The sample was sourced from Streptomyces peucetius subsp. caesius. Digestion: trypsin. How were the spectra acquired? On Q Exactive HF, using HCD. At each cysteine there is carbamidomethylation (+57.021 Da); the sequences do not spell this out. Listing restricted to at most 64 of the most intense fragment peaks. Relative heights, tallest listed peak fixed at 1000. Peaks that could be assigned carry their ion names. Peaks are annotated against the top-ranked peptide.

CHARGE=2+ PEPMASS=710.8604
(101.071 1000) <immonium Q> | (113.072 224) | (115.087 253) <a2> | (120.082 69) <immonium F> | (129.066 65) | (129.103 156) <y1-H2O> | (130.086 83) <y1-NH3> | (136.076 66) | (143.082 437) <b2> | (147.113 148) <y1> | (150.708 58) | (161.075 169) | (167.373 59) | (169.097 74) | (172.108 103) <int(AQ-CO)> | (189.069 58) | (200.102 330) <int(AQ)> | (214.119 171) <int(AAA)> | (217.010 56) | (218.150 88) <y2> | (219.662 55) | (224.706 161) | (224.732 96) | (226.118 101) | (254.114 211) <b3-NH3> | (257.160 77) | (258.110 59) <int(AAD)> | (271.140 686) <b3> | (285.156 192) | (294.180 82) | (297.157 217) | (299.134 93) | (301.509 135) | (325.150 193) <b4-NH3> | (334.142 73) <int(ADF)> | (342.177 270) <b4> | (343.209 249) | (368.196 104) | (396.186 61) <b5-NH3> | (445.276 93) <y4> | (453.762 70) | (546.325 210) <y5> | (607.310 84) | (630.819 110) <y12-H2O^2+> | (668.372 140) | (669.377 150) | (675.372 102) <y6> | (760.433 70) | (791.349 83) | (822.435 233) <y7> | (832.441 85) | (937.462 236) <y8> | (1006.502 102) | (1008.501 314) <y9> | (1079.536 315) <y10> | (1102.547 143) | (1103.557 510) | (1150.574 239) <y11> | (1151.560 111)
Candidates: {"AAQAAADFETNLAK": "almost certain"}
Modifications: none; Calculated mass: 1419.6994 Da; Precursor error: +4.8 ppm; Explained intensity: 61%; Bond coverage: 11 of 13; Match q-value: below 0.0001; Species: Streptomyces peucetius; Order not shown by the fragments: N11-L12